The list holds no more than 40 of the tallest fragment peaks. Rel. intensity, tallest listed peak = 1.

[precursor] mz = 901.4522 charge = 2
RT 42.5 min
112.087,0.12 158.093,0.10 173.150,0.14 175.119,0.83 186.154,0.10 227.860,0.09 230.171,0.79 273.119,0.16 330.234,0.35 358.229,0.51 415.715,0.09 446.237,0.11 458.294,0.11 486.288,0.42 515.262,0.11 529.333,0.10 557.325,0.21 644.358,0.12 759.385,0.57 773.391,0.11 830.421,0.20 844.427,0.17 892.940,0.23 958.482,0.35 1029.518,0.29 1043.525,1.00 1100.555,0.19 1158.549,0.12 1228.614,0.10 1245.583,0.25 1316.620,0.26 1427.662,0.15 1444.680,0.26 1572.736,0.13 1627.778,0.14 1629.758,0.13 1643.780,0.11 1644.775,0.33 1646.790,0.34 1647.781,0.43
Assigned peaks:
y10	1043.525
y1	175.119
tag ion	230.171
b5	759.385
b1	358.229
b2	486.288
b7	958.482
a1	330.234
b8	1029.518
y14	1444.680
y13	1316.620
y12	1245.583
parent-17^2+	892.940
b3	557.325
b6	830.421
b9	1100.555
y8	844.427
y2-17	273.119
y14-17	1427.662
b14	1627.778
y11	1158.549
imm(R-17)	112.087
b4	644.358
y7	773.391
a2	458.294
y4	446.237
y1-17	158.093
a3	529.333
b10	1228.614
Candidate sequences:
  [+229.1629]-QQASDAQAAQQGVDR, probability 0.99
Modified residues: a TMT 6/10/11-plex tag on the N-terminus
Formula: C69[13C]4H121N24[15N]O28
Precursor mass error: -1.1 ppm
Bonds covered: 12 of 14
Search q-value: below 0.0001
Organism: Drosophila melanogaster
Measured neutral mass: 1800.890 Da

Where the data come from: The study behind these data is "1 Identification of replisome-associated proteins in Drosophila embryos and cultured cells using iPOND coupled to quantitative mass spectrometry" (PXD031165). The origin of the sample is Drosophila melanogaster. The sample: extract: iPOND streptavidin pull-down of EdU-labelled nascent chromatin; multiplexed conditions: EdU pulse and thymidine chase replicates. Digest: trypsin. Precursor fragmentation: HCD.